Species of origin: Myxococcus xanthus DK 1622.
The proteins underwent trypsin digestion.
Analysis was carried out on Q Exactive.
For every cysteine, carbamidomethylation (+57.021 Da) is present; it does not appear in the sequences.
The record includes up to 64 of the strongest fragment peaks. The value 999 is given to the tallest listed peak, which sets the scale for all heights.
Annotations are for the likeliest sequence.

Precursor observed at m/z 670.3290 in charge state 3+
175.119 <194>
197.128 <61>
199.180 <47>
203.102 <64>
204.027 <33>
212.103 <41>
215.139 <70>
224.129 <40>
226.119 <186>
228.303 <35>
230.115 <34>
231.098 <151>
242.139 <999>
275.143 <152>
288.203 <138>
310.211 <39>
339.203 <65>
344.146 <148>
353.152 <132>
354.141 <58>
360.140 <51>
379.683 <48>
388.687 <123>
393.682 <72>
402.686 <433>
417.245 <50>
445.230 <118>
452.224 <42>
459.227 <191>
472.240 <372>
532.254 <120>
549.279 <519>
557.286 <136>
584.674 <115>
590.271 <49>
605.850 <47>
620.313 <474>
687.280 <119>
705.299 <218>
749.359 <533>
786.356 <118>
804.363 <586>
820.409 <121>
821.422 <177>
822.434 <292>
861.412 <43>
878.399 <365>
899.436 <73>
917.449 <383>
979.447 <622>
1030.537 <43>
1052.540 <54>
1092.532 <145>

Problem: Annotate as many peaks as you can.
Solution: 175.119 y1 +R, 452.224 y3 +NY, 549.279 y4 +P, 275.143 y4++, 620.313 y5 +A, 749.359 y6 +E, 878.399 y7 +E, 979.447 y8 +T, 1092.532 y9 +I, 354.141 b3 +ESH, 590.271 b5 +VH, 705.299 b6 +D, 353.152 b6++, 804.363 b7 +V, 402.686 b7++, 917.449 b8 +I, 459.227 b8++, 1030.537 b9 +I, 532.254 y4-NH3, 687.280 b6-H2O, 344.146 b6-H2O++, 786.356 b7-H2O, 393.682 b7-H2O++, 899.436 b8-H2O, 557.286 b10-H2O++, 197.128 int IT-H2O, 203.102 int TE-CO, 212.103 int PN, 215.139 int IT, 231.098 int TE, 360.140 int TEE

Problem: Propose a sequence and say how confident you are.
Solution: ESHVHDVIITEEAPNYR, 0.99

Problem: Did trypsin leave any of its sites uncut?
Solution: Zero.

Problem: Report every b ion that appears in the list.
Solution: b3, b5, b6, b7, b8 and b9.

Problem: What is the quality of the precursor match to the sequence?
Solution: The m/z should be 670.3289 in theory, so the error is +0.1 ppm.

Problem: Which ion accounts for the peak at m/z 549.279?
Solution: At m/z 549.279: y4, corresponding to the last 4 residues (PNYR), charge 1+.